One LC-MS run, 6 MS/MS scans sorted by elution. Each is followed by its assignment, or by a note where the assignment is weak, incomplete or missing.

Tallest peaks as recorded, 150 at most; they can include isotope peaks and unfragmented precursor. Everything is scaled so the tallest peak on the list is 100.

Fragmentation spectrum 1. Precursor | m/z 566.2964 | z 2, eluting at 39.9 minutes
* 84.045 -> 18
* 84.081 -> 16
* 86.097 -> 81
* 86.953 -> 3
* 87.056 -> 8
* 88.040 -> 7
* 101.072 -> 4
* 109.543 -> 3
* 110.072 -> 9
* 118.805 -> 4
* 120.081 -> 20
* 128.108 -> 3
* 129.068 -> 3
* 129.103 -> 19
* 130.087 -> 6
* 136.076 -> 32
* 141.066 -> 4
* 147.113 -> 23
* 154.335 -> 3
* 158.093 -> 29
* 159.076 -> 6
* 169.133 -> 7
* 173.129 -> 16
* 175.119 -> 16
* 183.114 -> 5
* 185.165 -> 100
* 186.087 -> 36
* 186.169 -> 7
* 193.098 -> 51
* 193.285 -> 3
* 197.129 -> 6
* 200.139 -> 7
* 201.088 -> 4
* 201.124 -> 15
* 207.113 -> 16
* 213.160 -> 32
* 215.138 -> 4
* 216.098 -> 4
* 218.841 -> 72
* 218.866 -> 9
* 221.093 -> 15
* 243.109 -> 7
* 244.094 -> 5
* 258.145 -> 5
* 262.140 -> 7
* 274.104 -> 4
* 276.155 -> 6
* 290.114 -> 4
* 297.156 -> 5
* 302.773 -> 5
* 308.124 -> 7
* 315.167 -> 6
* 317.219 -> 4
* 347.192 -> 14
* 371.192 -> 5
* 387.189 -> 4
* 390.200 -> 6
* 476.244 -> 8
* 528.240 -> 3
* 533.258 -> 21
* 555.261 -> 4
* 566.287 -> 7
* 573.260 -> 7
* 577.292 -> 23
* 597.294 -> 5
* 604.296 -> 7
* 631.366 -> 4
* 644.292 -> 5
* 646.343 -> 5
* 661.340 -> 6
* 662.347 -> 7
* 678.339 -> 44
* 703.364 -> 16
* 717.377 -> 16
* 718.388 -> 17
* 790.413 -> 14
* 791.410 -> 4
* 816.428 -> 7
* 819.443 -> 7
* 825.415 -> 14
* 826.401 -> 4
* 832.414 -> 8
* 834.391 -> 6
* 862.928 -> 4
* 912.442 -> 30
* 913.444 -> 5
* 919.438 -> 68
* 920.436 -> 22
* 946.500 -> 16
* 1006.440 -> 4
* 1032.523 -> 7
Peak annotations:
* 147.113 = y1 +K
* 276.155 = y2 +E
* 347.192 = y3 +A
* 533.258 = y4 +E(cam)
* 646.343 = y5 +I
* 717.377 = y6 +A
* 832.414 = y7 +D
* 919.438 = y8 +S
* 1032.523 = y9 +L
* 213.160 = b2 +VL
* 129.103 = y1-H2O
* 130.087 = y1-NH3
* 258.145 = y2-H2O
* 185.165 = a2
* 274.104 = SDA internal
* 371.192 = AIE(cam) internal
* 387.189 = LSDA internal
* 84.045 = Imm-E-H2O
* 84.081 = Imm-K-NH3
* 86.097 = Imm-L/I
* 88.040 = Imm-D
* 186.169 = a2 iso1
* 920.436 = y8 iso1
ID: VLSDAIE(cam)AEK (medium, 75%)

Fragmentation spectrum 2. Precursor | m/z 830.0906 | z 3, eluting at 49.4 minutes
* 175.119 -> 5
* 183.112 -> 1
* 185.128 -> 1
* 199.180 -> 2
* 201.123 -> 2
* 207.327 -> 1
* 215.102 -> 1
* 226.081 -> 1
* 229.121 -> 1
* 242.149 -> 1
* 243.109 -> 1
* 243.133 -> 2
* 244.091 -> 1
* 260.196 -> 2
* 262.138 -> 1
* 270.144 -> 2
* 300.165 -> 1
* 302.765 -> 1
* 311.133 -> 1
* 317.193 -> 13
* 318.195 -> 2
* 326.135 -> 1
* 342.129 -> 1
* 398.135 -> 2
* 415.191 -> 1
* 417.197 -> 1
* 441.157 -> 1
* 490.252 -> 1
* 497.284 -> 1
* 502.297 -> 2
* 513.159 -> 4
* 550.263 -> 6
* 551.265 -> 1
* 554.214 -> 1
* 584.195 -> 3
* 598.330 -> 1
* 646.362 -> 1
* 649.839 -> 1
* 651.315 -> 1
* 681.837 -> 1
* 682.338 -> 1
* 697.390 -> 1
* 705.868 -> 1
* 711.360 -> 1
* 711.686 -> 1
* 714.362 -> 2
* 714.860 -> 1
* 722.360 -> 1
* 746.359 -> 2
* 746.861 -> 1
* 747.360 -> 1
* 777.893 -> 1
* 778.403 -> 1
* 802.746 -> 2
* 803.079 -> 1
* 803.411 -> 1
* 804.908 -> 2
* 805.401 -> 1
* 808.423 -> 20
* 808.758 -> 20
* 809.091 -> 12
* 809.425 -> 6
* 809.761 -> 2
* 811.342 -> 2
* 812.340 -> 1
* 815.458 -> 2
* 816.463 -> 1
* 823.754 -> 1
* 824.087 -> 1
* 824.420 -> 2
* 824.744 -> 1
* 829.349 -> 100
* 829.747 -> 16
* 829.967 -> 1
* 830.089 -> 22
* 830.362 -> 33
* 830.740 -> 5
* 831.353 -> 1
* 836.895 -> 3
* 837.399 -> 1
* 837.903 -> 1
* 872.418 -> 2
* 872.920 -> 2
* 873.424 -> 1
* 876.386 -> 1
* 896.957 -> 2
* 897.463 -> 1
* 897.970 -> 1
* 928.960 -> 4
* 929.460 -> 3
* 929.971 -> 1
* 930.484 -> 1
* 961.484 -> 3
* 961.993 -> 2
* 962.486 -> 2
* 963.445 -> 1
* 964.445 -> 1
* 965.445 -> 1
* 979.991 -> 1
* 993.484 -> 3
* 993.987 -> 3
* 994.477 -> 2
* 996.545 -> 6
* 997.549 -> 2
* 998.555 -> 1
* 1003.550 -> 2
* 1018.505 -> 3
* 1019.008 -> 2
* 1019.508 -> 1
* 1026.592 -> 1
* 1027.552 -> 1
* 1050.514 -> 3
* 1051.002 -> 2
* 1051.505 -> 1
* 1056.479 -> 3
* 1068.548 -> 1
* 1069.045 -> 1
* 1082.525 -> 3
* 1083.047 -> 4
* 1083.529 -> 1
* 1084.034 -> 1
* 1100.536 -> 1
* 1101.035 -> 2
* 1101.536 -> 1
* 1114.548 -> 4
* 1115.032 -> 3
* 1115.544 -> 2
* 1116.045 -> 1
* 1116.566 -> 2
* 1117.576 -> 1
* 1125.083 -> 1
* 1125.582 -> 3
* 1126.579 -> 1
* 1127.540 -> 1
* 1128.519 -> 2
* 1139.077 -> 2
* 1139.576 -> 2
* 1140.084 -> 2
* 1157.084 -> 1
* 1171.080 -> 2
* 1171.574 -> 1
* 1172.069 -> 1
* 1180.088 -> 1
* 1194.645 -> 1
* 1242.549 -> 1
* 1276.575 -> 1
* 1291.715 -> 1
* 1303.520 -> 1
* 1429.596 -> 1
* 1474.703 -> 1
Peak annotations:
* 260.196 = y2 +LK
* 502.297 = y4 +NQ
* 815.458 = y7 +ALE
* 930.484 = y8 +D
* 681.837 = y11(2+) +ERM(ox)
* 746.359 = y12(2+) +E
* 697.390 = b6
* 996.545 = b9 +LAD
* 1125.582 = b10 +E
* 705.868 = b12(2+) +ER
* 836.895 = b14(2+) +M(ox)D
* 872.418 = b15(2+) +A
* 928.960 = b16(2+) +L
* 993.484 = b17(2+) +E
* 1050.514 = b18(2+) +N
* 1114.548 = b19(2+) +Q
* 1171.080 = b20(2+) +L
* 649.839 = y11-CH4SO(2+)
* 1474.703 = y12-NH3
* 714.362 = y12-CH4SO(2+)
* 199.180 = a2
* 808.423 = prec-CH4SO(3+)
* 823.754 = prec-H2O(3+)
* 824.087 = prec-NH3(3+)
* 829.747 = prec(3+)
* 415.191 = EER internal
* 682.338 = y11(2+) iso1
* 714.860 = y12-CH4SO(2+) iso1
* 746.861 = y12(2+) iso1
* 747.360 = y12(2+) iso2
* 808.758 = prec-CH4SO(3+) iso1
* 809.091 = prec-CH4SO(3+) iso2
* 809.425 = prec-CH4SO(3+) iso3
* 816.463 = y7 iso1
* 824.420 = prec-NH3(3+) iso1
* 830.089 = prec(3+) iso1
* 837.399 = b14(2+) iso1
* 837.903 = b14(2+) iso2
* 872.920 = b15(2+) iso1
* 873.424 = b15(2+) iso2
* 929.460 = b16(2+) iso1
* 993.987 = b17(2+) iso1
* 997.549 = b9 iso1
* 998.555 = b9 iso2
* 1126.579 = b10 iso1
* 1171.574 = b20(2+) iso1
* 1172.069 = b20(2+) iso2
ID: ILENRALADEERM(ox)DALENQLK as its M+1 isotope (high, 98%)
Elemental formula: C103H175N31O38S; Bond coverage: 12 of 20; Order taken from the database: I1-A6, L7-D9, E11-R12

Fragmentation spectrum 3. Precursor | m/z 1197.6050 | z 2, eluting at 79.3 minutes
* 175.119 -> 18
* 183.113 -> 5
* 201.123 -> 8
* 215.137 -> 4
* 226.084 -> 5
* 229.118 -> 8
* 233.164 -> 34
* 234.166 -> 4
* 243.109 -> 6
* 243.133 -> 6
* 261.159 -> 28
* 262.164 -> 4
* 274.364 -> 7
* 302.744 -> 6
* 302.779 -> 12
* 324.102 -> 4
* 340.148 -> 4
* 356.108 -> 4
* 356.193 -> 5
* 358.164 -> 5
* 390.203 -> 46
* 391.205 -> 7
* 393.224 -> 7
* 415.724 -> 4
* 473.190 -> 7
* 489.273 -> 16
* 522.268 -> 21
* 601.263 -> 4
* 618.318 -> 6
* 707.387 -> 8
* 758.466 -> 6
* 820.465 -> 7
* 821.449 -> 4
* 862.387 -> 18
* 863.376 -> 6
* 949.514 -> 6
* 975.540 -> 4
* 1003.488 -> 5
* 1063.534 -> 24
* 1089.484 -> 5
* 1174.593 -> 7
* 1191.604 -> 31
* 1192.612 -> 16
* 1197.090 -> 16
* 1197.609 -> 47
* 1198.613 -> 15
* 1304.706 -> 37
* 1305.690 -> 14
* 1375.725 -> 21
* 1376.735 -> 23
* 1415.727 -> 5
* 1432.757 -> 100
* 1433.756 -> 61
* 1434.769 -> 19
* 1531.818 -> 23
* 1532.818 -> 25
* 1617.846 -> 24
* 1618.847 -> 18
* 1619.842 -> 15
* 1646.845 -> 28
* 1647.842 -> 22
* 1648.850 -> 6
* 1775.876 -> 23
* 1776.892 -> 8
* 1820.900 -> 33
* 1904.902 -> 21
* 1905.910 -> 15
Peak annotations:
* 175.119 = y1 +R
* 393.224 = y3 +AF
* 522.268 = y4 +E
* 821.449 = y6 +LK(cm)
* 1305.690 = y10
* 1376.735 = y11 +A
* 1532.818 = y13 +VG
* 261.159 = b2 +FI
* 390.203 = b3 +E
* 489.273 = b4 +V
* 618.318 = b5 +E
* 862.387 = b7 +ED
* 1174.593 = y9-H2O
* 1415.727 = y12-H2O
* 233.164 = a2
* 356.193 = LQN internal
* 358.164 = EVE internal
* 473.190 = VEED internal
* 234.166 = a2 iso1
* 262.164 = b2 iso1
* 391.205 = b3 iso1
ID: FIEVEEDVGALQNELK(cm)EAFR (low, 40%)

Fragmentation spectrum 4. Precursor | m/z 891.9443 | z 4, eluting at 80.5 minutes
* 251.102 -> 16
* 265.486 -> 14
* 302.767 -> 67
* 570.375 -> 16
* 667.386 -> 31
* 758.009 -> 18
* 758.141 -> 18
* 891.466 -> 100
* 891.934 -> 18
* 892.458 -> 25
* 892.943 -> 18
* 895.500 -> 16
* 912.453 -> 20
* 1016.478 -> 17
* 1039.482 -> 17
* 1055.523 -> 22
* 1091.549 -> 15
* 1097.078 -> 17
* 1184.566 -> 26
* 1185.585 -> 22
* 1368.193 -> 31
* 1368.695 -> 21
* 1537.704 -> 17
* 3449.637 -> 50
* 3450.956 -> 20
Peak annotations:
* 667.386 = y6
* 895.500 = y8 +EV
* 1055.523 = y9 +C(cam)
* 1184.566 = y10 +E
* 3449.637 = y30
ID: IEGGQGWTPTM(ox)YIRLVQDFGLEC(cam)EVAQHLAK as its M+2 isotope (low, 55%); IEGGQGWTPTM(ox)YIRLVQ(deam)DFGLEC(cam)EVAQHLAK as its M+1 isotope (very low, 5%)
The extra dalton could be deamidation or an isotope peak.

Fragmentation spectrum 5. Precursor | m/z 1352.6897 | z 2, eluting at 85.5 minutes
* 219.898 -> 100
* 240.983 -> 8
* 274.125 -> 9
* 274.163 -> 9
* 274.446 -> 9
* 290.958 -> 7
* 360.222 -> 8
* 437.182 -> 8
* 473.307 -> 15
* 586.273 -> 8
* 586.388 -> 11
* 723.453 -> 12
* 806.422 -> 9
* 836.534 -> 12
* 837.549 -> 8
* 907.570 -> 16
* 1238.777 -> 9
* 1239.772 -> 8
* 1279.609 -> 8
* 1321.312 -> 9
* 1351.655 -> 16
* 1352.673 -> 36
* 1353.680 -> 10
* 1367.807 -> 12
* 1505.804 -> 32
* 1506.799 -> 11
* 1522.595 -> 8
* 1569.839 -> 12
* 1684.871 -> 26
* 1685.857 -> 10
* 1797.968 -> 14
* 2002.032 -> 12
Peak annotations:
* 360.222 = y3 +NVK
* 473.307 = y4 +I
* 586.388 = y5 +L
* 723.453 = y6 +H
* 836.534 = y7 +L
* 907.570 = y8 +A
* 1238.777 = y11 +FAL
* 1367.807 = y12 +E
* 1569.839 = y14 +SD
* 1684.871 = y15 +D
* 1797.968 = y16 +L
* 2002.032 = y18 +GF
* 1239.772 = y11 iso1
ID: LSDVDGDGFLDSDEFALALHLINVK as its M+1 isotope (high, 99%)
Elemental formula: C121H187N29O41; Bond coverage: 12 of 24; Order taken from the database: L1-D7, G8-F9, S12-D13, F15-L17, N23-K25

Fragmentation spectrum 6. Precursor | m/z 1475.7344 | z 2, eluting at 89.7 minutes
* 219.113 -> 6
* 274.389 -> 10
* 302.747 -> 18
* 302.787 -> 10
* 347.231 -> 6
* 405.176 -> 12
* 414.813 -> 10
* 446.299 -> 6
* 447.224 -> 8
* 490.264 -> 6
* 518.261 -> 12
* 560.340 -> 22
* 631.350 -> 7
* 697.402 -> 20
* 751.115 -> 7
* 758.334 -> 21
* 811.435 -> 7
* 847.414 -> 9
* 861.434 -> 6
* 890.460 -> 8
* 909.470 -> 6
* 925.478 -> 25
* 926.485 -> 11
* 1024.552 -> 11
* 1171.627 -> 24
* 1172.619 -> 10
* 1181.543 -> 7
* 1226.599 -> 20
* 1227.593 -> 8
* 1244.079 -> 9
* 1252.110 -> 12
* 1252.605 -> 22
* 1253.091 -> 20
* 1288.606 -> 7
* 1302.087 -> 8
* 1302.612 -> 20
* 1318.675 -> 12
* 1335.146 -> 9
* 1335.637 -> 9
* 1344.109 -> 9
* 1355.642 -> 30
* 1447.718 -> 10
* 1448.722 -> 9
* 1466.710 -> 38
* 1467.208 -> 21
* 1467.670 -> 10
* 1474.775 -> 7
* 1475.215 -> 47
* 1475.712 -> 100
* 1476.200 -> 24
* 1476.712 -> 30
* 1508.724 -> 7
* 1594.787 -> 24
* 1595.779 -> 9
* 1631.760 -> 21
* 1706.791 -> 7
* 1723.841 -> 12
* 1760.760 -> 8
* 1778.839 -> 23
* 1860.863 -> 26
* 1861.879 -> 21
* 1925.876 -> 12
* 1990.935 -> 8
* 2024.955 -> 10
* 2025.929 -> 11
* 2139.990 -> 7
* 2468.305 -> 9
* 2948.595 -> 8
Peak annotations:
* 347.231 = y3 +TVK
* 446.299 = y4 +V
* 560.340 = y5 +N
* 697.402 = y6 +H
* 811.435 = y7 +N
* 925.478 = y8 +N
* 1024.552 = y9 +V
* 1171.627 = y10 +F
* 1318.675 = y11 +F
* 1447.718 = y12 +E
* 1594.787 = y13 +F
* 1723.841 = y14 +E
* 1860.863 = y15 +H
* 1252.110 = y21(2+)
* 219.113 = b2 +FA
* 447.224 = b4 +ID
* 518.261 = b5 +A
* 631.350 = b6 +L
* 847.414 = b8 +DT
* 1226.599 = b11 +LEH
* 1355.642 = b12 +E
* 1631.760 = b14 +FE
* 1778.839 = b15 +F
* 1925.876 = b16 +F
* 2024.955 = b17 +V
* 1302.087 = b22(2+)
* 1706.791 = y14-NH3
* 1244.079 = b21-NH3(2+)
* 1344.109 = b23-NH3(2+)
* 490.264 = a5
* 1466.710 = prec-NH3(2+)
* 1475.215 = prec(2+)
* 926.485 = y8 iso1
* 1227.593 = b11 iso1
* 1252.605 = y21(2+) iso1
* 1448.722 = y12 iso1
* 1467.208 = prec-NH3(2+) iso1
* 1475.712 = prec(2+) iso1
* 1595.779 = y13 iso1
* 1861.879 = y15 iso1
ID: FAIDALDTLEHEFEFFVNNHNVTVK as its M+1 isotope (high, 99%)
Elemental formula: C136H197N33O41; Bond coverage: 18 of 24; Source protein: Trehalase (Treh, Q9W2M2); Order taken from the database: F1-A2, I3-D4, D7-T8, L9-E10, T23-K25

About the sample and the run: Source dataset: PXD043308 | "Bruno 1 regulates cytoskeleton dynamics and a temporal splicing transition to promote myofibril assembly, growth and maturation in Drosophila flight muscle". This one is from Drosophila melanogaster. Dissected flight muscle (30 flies per sample) processed with iST kit (trypsin); peptides separated on 25 cm C18 nanoLC column, 100 min gradient; Q Exactive HF, data-dependent top-10 acquisition, label-free. Sample details: material: flight muscle. The digesting enzyme was trypsin. Spectra were acquired by HCD fragmentation; the instrument was Q Exactive HF.